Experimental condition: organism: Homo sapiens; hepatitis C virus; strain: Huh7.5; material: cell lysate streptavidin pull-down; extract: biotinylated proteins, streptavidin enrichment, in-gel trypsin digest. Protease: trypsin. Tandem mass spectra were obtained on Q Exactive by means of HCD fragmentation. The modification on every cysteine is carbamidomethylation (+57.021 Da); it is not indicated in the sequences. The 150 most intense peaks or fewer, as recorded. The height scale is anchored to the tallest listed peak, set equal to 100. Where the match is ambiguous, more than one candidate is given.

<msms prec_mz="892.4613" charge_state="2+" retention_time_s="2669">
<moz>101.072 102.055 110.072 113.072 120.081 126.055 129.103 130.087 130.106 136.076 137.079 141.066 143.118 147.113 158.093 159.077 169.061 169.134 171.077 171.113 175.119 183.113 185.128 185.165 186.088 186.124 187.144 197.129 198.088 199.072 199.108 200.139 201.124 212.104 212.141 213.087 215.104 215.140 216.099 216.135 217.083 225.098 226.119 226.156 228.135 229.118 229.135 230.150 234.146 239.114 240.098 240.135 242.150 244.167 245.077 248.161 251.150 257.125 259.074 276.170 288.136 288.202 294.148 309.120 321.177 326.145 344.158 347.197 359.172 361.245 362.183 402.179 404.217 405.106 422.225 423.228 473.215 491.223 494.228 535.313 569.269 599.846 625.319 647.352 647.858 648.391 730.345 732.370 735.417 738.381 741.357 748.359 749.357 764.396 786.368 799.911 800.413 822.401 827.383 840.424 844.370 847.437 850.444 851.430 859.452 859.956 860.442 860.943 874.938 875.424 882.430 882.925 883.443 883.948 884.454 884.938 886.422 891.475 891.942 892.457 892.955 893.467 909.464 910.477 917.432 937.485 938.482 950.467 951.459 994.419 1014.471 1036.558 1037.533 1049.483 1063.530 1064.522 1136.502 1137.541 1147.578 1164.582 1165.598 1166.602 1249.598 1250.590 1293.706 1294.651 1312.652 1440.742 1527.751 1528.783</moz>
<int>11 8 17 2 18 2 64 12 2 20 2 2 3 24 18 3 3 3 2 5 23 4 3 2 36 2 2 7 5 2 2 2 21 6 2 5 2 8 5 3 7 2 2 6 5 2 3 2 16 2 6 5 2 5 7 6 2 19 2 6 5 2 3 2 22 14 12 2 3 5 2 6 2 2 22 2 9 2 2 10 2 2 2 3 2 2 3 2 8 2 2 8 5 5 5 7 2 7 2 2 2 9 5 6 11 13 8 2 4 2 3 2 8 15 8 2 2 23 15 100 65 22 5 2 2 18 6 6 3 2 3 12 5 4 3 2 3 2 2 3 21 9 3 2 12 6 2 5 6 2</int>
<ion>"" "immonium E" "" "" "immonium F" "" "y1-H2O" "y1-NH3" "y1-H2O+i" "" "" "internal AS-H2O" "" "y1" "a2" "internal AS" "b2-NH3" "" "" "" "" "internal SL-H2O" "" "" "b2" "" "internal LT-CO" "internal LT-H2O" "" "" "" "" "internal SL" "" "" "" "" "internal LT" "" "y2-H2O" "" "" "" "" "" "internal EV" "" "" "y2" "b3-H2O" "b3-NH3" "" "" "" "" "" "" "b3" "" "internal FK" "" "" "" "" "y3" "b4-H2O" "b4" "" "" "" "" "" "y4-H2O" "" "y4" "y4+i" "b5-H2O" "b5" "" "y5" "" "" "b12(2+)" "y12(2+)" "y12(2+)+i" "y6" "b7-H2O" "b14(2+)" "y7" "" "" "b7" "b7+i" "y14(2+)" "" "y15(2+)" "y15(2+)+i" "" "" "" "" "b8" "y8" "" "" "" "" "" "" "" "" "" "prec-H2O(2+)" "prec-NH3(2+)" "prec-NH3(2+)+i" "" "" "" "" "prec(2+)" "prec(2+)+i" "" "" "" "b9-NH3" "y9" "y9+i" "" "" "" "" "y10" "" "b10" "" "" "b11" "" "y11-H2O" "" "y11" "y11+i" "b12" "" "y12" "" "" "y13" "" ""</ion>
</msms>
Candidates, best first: {"NAASFKEVSDSLLTSSK": "99%"}
Modifications: none
Elemental formula: C76H126N20O29
Monoisotopic mass: 1782.9000 Da
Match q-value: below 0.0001
Precursor neutral mass: 1782.908 Da
Order not fixed by the main ion series: N1-A2